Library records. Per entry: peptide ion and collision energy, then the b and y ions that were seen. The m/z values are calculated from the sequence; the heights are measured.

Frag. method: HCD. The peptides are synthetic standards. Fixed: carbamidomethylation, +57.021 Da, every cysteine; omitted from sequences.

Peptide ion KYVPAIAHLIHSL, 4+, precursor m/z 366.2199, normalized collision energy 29
> 110.071 52 imm H
> 132.102 13 y1+
> 219.134 31 y2+
> 235.142 3 y4++
> 244.647 3 b4++
> 292.166 27 b2+
> 356.193 40 y3+
> 357.882 19 y10+++
> 360.214 38 y6++
> 391.234 100 b3+
> 395.732 43 y7++
> 440.756 2 b8++
> 452.274 28 y8++
> 469.277 16 y4+
> 487.793 26 y9++
> 488.287 32 b4+
> 536.319 18 y10++
> 559.324 9 b5+
> 582.361 19 y5+
> 719.420 15 y6+
> 790.457 21 y7+
> 903.541 3 y8+
> 974.578 3 y9+

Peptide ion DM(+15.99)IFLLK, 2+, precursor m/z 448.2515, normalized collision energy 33
> 147.113 86 y1+
> 260.197 71 y2+
> 263.070 72 b2+
> 373.281 42 y3+
> 376.154 20 b3+
> 390.738 4 y6++
> 520.349 73 y4+
> 523.222 12 b4+
> 633.433 100 y5+
> 636.306 5 b5+
> 780.469 34 y6+

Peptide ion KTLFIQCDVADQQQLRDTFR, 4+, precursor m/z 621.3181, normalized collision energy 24
> 175.119 3 y1+
> 230.150 1 b2+
> 343.234 4 b3+
> 366.226 5 b6++
> 404.227 1 y6++
> 423.235 2 y3+
> 436.221 1 y10+++
> 446.241 3 b7++
> 459.901 4 y11+++
> 468.257 2 y7++
> 490.302 13 b4+
> 492.923 3 y12+++
> 503.755 8 b8++
> 531.266 1 y13+++
> 532.286 5 y8++
> 553.289 4 b9++
> 584.609 8 y14+++
> 588.808 2 b10++
> 596.315 15 y9++
> 603.386 21 b5+
> 627.295 6 y15+++
> 653.829 38 y10++
> 664.990 2 y16+++
> 689.347 100 y11++
> 714.013 1 y17+++
> 731.445 10 b6+
> 738.881 26 y12++
> 796.395 26 y13++
> 876.410 24 y14++
> 940.439 2 y15++
> 1006.503 12 b8+
> 1105.571 2 b9+

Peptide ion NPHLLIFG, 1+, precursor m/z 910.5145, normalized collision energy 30
> 223.108 11 y2+
> 349.162 100 b3+
> 462.246 81 b4+
> 575.330 92 b5+
> 688.414 53 b6+
> 699.419 52 y6+
> 835.482 17 b7+

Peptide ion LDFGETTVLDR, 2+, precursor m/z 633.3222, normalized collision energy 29
> 175.119 17 y1+
> 229.118 44 b2+
> 290.146 12 y2+
> 376.187 6 b3+
> 403.230 24 y3+
> 433.208 2 b4+
> 502.298 19 y4+
> 519.267 18 y9++
> 562.251 7 b5+
> 603.346 37 y5+
> 704.394 81 y6+
> 833.436 35 y7+
> 890.458 100 y8+
> 1037.526 60 y9+
> 1152.553 34 y10+

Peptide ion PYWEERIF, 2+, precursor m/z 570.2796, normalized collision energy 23
> 166.086 3 y1+
> 261.123 48 b2+
> 279.170 3 y2+
> 431.198 5 b6++
> 435.271 3 y3+
> 440.222 4 y6++
> 447.203 9 b3+
> 487.740 23 b7++
> 521.753 6 y7++
> 564.314 13 y4+
> 576.245 6 b4+
> 693.357 23 y5+
> 861.389 4 b6+
> 879.436 100 y6+
> 1042.499 38 y7+

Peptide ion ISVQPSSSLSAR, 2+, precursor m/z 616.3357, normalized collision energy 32
> 175.119 2 y1+
> 201.123 9 b2+
> 300.192 3 b3+
> 333.188 3 y3+
> 402.714 7 y8++
> 428.250 3 b4+
> 446.272 2 y4+
> 533.304 3 y5+
> 620.336 3 y6+
> 707.368 5 y7+
> 786.399 3 b8+
> 804.421 100 y8+
> 932.480 11 y9+
> 1031.548 3 y10+
> 1118.580 3 y11+

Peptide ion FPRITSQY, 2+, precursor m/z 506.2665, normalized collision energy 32
> 182.081 98 y1+
> 245.128 4 b2+
> 308.184 11 b5++
> 310.140 5 y2+
> 351.700 10 b6++
> 384.206 6 y6++
> 401.230 25 b3+
> 415.730 5 b7++
> 432.732 2 y7++
> 514.314 16 b4+
> 615.361 62 b5+
> 702.393 74 b6+
> 767.405 12 y6+
> 830.452 100 b7+
> 864.457 31 y7+

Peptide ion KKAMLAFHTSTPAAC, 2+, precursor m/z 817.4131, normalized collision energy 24
> 179.048 21 y1+
> 250.086 11 y2+
> 257.197 6 b2+
> 328.234 4 b3+
> 418.175 64 y4+
> 459.275 6 b4+
> 519.223 8 y5+
> 572.359 9 b5+
> 606.255 3 y6+
> 608.829 6 b11++
> 643.396 9 b6+
> 657.355 5 b12++
> 692.874 42 b13++
> 707.303 6 y7+
> 728.392 100 b14++
> 753.366 12 y14++
> 790.464 13 b7+
> 844.362 12 y8+
> 927.523 11 b8+
> 991.430 9 y9+
> 1028.571 6 b9+
> 1062.467 11 y10+
> 1115.603 5 b10+
> 1175.551 6 y11+
> 1216.651 35 b11+
> 1306.592 4 y12+
> 1377.629 13 y13+
> 1384.741 4 b13+
> 1455.778 7 b14+
> 1505.724 1 y14+

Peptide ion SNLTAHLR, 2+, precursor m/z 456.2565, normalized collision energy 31
> 175.119 16 y1+
> 202.082 79 b2+
> 248.653 4 y4++
> 288.203 10 y2+
> 299.177 7 y5++
> 315.166 8 b3+
> 355.719 11 y6++
> 412.741 4 y7++
> 416.214 2 b4+
> 425.262 23 y3+
> 496.299 60 y4+
> 597.347 100 y5+
> 710.431 48 y6+
> 824.474 2 y7+

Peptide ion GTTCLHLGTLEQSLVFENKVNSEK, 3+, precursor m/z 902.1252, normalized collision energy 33
> 147.113 18 y1+
> 159.076 9 b2+
> 276.155 7 y2+
> 363.187 18 y3+
> 477.230 39 y4+
> 547.777 18 y9++
> 576.299 28 y5+
> 597.312 14 y10++
> 670.298 24 b6+
> 704.394 18 y6+
> 783.382 46 b7+
> 818.437 34 y7+
> 840.403 6 b8+
> 941.451 24 b9+
> 947.479 30 y8+
> 961.497 13 y17++
> 1054.535 19 b10+
> 1086.568 8 y19++
> 1094.548 100 y9+
> 1183.578 37 b11+
> 1193.616 53 y10+
> 1306.700 11 y11+
> 1311.636 12 b12+
> 1393.732 14 y12+
> 1398.668 10 b13+

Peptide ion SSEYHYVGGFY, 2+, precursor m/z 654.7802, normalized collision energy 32
> 175.071 6 b2+
> 182.081 100 y1+
> 304.114 4 b3+
> 329.150 22 y2+
> 467.177 2 b4+
> 604.236 51 b5+
> 767.299 60 b6+
> 842.383 3 y7+
> 866.368 30 b7+
> 923.389 12 b8+
> 980.411 50 b9+
> 1005.446 2 y8+
> 1127.479 14 b10+